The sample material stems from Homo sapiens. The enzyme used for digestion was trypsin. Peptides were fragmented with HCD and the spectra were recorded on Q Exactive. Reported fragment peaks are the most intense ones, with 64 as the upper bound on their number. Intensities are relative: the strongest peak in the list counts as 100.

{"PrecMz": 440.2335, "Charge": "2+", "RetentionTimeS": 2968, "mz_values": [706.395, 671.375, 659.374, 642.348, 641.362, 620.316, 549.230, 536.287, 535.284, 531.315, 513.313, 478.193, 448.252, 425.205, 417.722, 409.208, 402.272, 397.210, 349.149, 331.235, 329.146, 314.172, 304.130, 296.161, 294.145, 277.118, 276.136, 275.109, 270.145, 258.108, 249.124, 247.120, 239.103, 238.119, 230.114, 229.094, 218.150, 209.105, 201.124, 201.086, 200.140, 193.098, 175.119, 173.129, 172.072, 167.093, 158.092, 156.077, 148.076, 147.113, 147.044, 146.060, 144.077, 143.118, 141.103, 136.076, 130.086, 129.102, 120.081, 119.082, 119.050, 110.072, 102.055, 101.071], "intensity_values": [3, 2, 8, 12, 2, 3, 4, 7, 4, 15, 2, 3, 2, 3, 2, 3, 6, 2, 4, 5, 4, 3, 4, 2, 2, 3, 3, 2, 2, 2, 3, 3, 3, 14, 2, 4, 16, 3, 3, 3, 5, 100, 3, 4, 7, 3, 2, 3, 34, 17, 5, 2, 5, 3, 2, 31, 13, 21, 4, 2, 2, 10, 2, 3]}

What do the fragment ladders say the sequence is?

The uncharged mass of the precursor at m/z 440.2335 (2+) is 878.452 Da.

y ladder from the C-terminus, baseline water + proton = 19.018:
y1 147.113: +128.095 = K
y2 218.150: +71.037 = A
y3 331.235: +113.085 = L/I
y4 402.272: +71.037 = A
y5 531.315: +129.043 = E
y6 659.374: +128.059 = Q
Spacing between the final y ion and MH+: 220.09 = Y with the terminal +57.02

b ladder as read from the N-terminus, with a proton (1.007) as the base:
b ion 349.149: +348.142 = a gap (residues unknown)
b ion 478.193: +129.044 = E
b ion 549.230: +71.037 = A
From: last b ion; to: whole peptide (MH+ - H2O); difference: 312.22 = a mass that would fit R + R

With a calculated mass of 878.450 Da, [Carbamidomethyl]-YQEALAK is the matched peptide. The masses do not tell L from I, so that choice is not read from the ladders.

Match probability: 0.90
Ions assigned:
193.10	a1
136.08	Imm-Y
129.10	y1-H2O
147.11	y1
218.15	y2
531.32	y5
130.09	y1-NH3
642.35	y6-NH3
659.37	y6
402.27	y4
331.24	y3
200.14	y2-H2O
329.15	internal QEA
349.15	b2
549.23	b4
478.19	b3
201.12	y2-NH3
201.09	internal EA
101.07	Imm-Q
314.17	internal EAL
641.36	y6-H2O
230.11	internal QE-CO
258.11	internal QE
296.16	internal EAL-H2O
102.06	Imm-E